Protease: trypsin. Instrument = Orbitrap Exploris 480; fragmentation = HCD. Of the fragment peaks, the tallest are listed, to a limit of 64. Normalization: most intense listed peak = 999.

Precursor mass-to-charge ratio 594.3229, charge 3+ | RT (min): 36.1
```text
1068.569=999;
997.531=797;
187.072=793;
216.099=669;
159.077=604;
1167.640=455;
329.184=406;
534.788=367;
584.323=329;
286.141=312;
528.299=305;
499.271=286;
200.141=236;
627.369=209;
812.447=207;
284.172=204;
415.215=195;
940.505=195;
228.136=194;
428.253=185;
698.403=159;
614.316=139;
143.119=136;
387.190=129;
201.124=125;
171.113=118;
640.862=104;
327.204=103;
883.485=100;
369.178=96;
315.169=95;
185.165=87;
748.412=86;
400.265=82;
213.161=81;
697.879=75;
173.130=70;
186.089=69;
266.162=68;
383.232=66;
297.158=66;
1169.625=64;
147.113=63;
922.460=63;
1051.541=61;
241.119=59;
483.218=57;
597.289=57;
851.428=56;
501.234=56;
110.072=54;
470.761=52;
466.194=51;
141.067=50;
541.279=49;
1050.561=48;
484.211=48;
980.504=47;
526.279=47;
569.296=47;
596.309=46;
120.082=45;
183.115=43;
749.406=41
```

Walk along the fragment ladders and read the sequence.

Precursor (3+) at m/z 594.3229: neutral mass 1779.947 Da.

y series, C-terminal residue first, counted from water plus a proton (19.018):
y1 147.113: +128.095 = K
y2 284.172: +137.059 = H
y3 415.215: +131.043 = M
y4 528.299: +113.084 = L/I
y5 627.369: +99.070 = V
y6 698.403: +71.034 = A
y7 812.447: +114.044 = N
y8 883.485: +71.038 = A
y9 940.505: +57.020 = G
y10 997.531: +57.026 = G
y11 1068.569: +71.038 = A
y12 1167.640: +99.071 = V
Subtracting the last y ion from MH+: 613.31 = residues left unassigned

b fragments, read from the N-terminus, starting with one proton (1.007):
b? 187.072: +186.065 = a gap that may be W, or A + D, or E + G (this step gives no order)
b? 286.141: +99.069 = V
b? 387.190: +101.049 = T
b? 501.234: +114.044 = N
b? 614.316: +113.082 = L/I

The steps fix [186.065 Da]VTNLVAGGANAVLMHK, where a mass stands for residues that they leave open. Each L may be isoleucine.

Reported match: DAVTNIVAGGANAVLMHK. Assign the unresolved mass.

186.065 Da is DA, whose residues add up to 186.064.
Calculated mass 1779.930 Da; observed 1779.947 Da.

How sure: near certain
Fragment matches: 147.11 y1; 284.17 y2; 415.22 y3; 528.30 y4; 627.37 y5; 698.40 y6; 812.45 y7; 883.49 y8; 940.51 y9; 470.76 y9 2+; 997.53 y10; 499.27 y10 2+; 1068.57 y11; 534.79 y11 2+; 1167.64 y12; 584.32 y12 2+; 640.86 y13 2+; 697.88 y14 2+; 748.41 y15 2+; 187.07 b2; 286.14 b3; 387.19 b4; 501.23 b5; 614.32 b6; 266.16 y2-H2O; 980.50 y10-NH3; 1051.54 y11-NH3; 526.28 y11-NH3 2+; 369.18 b4-H2O; 483.22 b5-H2O; 484.21 b5-NH3; 596.31 b6-H2O; 597.29 b6-NH3; 159.08 a2; 143.12 int. AV-CO; 171.11 int. AV; 173.13 int. VT-CO; 183.12 int. VT-H2O; 185.17 int. IV-CO; 186.09 int. AN; 200.14 int. NI-CO; 201.12 int. VT; 213.16 int. IV; 216.10 int. TN; 228.14 int. NI; 297.16 int. VTN-H2O; 315.17 int. VTN; 327.20 int. NIV; 329.18 int. TNI; 428.25 int. VTNI; 110.07 H immonium